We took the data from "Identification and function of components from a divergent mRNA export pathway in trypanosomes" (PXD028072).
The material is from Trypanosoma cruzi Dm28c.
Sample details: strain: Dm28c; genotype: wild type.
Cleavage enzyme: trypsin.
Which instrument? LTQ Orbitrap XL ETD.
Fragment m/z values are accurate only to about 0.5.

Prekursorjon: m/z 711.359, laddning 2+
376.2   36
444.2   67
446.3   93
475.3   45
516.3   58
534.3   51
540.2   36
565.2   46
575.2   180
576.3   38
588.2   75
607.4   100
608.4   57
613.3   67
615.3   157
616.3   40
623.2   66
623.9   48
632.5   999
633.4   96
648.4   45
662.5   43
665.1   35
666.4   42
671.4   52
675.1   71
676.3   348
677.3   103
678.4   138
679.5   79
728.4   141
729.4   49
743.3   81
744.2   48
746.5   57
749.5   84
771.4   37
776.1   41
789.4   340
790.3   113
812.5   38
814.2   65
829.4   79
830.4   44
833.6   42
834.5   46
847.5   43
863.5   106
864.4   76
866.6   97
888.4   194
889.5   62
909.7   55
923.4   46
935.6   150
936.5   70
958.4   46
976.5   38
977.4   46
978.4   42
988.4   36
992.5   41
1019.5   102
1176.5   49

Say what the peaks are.
y_4 446.3
y_5 +E 575.2
y_6 +T 676.3
y_7 +L 789.4
y_8 +V 888.4
y_9 +M 1019.5
y_11++ +PF 632.5
b_5 534.3
b_7 +VL 746.5
b_8 +T 847.5
b_9 +E 976.5
b_11 +EA 1176.5
y_7-H2O 771.4
b_5-H2O 516.3
b_6-H2O 615.3
b_7-H2O 728.4
b_8-H2O 829.4
y_5 13C 576.3
b_6-H2O 13C 616.3
y_6 13C 677.3
b_7-H2O 13C 729.4
y_7 13C 790.3
b_8-H2O 13C 830.4
y_8 13C 889.5

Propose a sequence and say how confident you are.
GTPFMVLTEEAAR [almost certain, 99%]

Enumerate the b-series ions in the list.
b5, b7, b8, b9 and b11.

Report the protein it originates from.
Proteasome subunit alpha type-1 (P92188), residues 219 to 231 (shared; other genes: 2).

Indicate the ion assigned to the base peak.
m/z 632.5 is labelled y_11++, which refers to the last 11 residues (PFMVLTEEAAR), charge 2+.

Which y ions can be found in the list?
y4, y5, y6, y7, y8, y9 and y11.